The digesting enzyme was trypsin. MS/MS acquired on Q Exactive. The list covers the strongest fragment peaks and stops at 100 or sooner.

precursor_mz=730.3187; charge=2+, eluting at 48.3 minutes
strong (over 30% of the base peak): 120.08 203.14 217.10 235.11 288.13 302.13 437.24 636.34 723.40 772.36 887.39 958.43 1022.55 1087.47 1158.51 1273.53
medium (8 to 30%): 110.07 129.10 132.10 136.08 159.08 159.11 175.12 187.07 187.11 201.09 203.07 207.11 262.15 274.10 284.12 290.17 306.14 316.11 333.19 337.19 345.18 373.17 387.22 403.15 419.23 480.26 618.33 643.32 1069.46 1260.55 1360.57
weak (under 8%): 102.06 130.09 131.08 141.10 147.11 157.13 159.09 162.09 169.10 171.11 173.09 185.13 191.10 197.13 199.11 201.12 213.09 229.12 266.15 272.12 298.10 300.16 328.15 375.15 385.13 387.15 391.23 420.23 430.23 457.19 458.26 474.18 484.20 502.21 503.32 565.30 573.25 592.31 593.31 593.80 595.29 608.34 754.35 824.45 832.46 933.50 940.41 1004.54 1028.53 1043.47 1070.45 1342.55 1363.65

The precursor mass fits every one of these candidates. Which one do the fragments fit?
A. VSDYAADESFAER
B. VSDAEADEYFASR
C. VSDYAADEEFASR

Selected: B, VSDAEADEYFASR. Matching the b and y ions to the spectrum gives 6 for A, 17 for B and 9 for C.

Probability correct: 99%
Assigned peaks: 175.12 y1+, 262.15 y2+, 333.19 y3+, 480.26 y4+, 643.32 y5+, 772.36 y6+, 887.39 y7+, 958.43 y8+, 1087.47 y9+, 1158.51 y10+, 1273.53 y11+, 1360.57 y12+, 187.11 b2+, 302.13 b3+, 373.17 b4+, 502.21 b5+, 573.25 b6+, 754.35 y6-H2O+, 940.41 y8-H2O+, 1069.46 y9-H2O+, 1070.45 y9-NH3+, 1342.55 y12-H2O+, 169.10 b2-H2O+, 284.12 b3-H2O+, 484.20 b5-H2O+, 159.11 a2+, 345.18 a4+, 131.08 int AS-CO, 159.08 int AS, 173.09 int AE-CO, 187.07 int DA, 201.09 int AE, 203.07 int SD, 272.12 int AEA, 274.10 int SDA, 288.13 int FAS-H2O, 298.10 int DAE-H2O, 306.14 int FAS, 316.11 int DAE, 387.15 int DAEA, 403.15 int SDAE, 102.06 Imm-E, 120.08 Imm-F, 136.08 Imm-Y